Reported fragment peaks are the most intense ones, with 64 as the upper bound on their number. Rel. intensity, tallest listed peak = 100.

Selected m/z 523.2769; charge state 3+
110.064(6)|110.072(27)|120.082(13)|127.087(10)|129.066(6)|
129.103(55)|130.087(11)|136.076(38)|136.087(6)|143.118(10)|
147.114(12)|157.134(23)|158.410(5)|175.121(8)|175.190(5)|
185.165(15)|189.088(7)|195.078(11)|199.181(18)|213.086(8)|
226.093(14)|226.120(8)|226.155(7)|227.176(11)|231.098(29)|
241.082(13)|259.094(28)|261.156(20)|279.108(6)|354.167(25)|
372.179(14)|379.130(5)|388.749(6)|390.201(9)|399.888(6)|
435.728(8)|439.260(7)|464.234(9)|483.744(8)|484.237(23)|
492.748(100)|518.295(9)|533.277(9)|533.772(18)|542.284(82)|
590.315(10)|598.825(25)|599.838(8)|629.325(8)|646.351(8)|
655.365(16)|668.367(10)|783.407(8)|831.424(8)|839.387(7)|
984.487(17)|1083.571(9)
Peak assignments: 492.748 y9++ | 542.284 y10++ | 129.103 y1-H2O+ | 231.098 a2+ | 259.094 b2+ | 110.072 imm(H) | 354.167 b3-H2O+ | 598.825 y11++ | 484.237 y9-NH3++ | 261.156 y2+ | 199.181 internal-LL-CO | 533.772 y10-NH3++ | 984.487 y9+ | 655.365 y12++ | 372.179 b3+ | 241.082 b2-H2O+ | 147.114 y1+ | 227.176 internal-LL | 130.087 y1-NH3+ | 590.315 y11-NH3++ | 390.201 y3+ | 518.295 y4+ | 1083.571 y10+ | 464.234 y8++ | 533.277 y10-H2O++ | 629.325 y5-NH3+ | 646.351 y5+ | 435.728 y7++ | 483.744 y9-H2O++ | 783.407 y6+
Best candidate: EELLVGGSHQKENK (99%)
PTMs: none | Calculated monoisotopic mass: 1566.8002 Da | Precursor error: +5.5 ppm | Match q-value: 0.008 | From protein: Collagen alpha-1(VI) chain (LOC110091157, A0A6J0VGY4) | Position in protein: 142-155 | Protein's organism: Pogona vitticeps | Measured neutral mass: 1566.809 Da | Specificity: one end was not made by the enzyme | Stretches of unproven order: none

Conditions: The study's record names Anolis carolinensis and Pogona vitticeps. The sample: material: back skin. The peptides result from digestion with trypsin. Instrument: Orbitrap Exploris 480; fragmentation: HCD.